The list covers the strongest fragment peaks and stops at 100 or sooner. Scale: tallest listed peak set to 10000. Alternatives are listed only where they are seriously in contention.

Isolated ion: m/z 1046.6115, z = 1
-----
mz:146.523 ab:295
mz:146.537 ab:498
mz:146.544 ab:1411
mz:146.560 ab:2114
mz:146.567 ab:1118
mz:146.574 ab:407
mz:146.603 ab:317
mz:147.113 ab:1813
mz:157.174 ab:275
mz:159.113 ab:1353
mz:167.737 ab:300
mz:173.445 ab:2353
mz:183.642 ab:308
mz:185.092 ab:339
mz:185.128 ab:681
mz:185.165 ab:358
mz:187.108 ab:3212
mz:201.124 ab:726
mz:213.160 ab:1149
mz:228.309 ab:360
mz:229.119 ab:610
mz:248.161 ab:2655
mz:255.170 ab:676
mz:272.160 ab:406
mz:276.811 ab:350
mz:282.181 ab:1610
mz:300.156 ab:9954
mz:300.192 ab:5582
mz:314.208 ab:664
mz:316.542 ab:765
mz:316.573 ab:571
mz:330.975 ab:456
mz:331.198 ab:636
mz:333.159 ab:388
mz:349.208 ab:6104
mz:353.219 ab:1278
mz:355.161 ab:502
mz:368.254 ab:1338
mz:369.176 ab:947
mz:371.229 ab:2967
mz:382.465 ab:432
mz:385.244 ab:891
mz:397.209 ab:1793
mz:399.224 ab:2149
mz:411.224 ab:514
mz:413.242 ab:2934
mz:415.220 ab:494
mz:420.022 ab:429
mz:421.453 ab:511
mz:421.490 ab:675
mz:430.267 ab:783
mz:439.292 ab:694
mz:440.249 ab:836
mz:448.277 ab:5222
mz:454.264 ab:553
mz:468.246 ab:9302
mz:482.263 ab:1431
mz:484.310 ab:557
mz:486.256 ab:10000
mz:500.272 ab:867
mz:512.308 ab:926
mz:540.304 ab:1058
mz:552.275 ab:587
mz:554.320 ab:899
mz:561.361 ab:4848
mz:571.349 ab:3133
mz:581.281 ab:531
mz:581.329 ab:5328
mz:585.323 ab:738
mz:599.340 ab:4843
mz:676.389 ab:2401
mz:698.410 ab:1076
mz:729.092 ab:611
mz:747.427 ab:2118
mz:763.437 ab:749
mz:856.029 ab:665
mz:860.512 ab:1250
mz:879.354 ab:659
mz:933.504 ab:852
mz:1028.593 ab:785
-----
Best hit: SVLADLVTTK - 99%
Chemical formula: C46H83N11O16
Calculated mass: 1045.6019 Da
Mass error: +2.2 ppm
Intensity explained: 71%
Cleavages seen: 8 of 9
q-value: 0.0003
Source protein: Mucin-16 (MUC16, Q8WXI7)
Location: 8662-8671
Taxon: Homo sapiens
Observed mass: 1045.604 Da
Stretches of unproven order: S1-V2
Matched peaks: 147.113 y1+ | 159.113 a2+ | 185.128 internal LA | 185.165 internal VL-CO | 187.108 b2+ | 201.124 internal VT | 213.160 internal VL | 229.119 internal DL | 248.161 y2+ | 300.156 internal LAD | 300.192 b3+ | 314.208 internal LVT | 331.198 y3-H2O+ | 349.208 y3+ | 371.229 b4+ | 399.224 internal VLAD | 413.242 internal LADL | 430.267 y4-H2O+ | 448.277 y4+ | 468.246 b5-H2O+ | 486.256 b5+ | 561.361 y5+ | 571.349 a6+ | 581.329 b6-H2O+ | 599.340 b6+ | 676.389 y6+ | 698.410 b7+ | 747.427 y7+ | 860.512 y8+ | 1028.593 parent-H2O+

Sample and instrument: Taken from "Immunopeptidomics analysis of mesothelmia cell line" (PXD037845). Organism of origin: Homo sapiens. Cryomilled cells lysed in IGEPAL buffer; HLA-I complexes captured with W6/32 antibody, eluted with 10% acetic acid, RP-HPLC fractionated into 48 fractions concatenated to 10; nanoLC C18 Orbitrap Fusion DDA, HCD, no enzyme. Protease digestion: not performed. Instrument = Orbitrap Fusion.